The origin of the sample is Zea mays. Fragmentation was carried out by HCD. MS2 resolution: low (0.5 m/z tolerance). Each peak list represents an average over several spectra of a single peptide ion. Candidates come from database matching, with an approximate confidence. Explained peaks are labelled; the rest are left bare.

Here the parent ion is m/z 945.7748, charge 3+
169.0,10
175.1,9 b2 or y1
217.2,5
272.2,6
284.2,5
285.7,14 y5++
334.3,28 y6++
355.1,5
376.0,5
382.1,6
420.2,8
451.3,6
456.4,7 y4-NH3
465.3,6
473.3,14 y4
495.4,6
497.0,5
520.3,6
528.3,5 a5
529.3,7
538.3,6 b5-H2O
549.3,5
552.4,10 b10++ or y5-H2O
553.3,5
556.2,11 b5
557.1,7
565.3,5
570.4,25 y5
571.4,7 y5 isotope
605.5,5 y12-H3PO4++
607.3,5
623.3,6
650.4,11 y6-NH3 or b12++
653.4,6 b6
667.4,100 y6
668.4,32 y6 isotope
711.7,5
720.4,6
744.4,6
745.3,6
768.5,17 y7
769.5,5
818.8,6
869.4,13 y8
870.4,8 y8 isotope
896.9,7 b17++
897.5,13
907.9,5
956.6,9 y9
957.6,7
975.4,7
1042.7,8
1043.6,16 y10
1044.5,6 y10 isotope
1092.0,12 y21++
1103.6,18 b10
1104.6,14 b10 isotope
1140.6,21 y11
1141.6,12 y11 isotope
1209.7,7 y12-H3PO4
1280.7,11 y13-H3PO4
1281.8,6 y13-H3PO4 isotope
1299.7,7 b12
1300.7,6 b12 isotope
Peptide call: SSPFHPPPQQPVSAAS(+79.97)PSSTTPPPSNR, probability 0.90 or SSPFHPPPQQPVS(+79.97)AASPSSTTPPPSNR, probability 0.05
Calculated monoisotopic mass: 2834.3025 Da | Intensity explained: 71%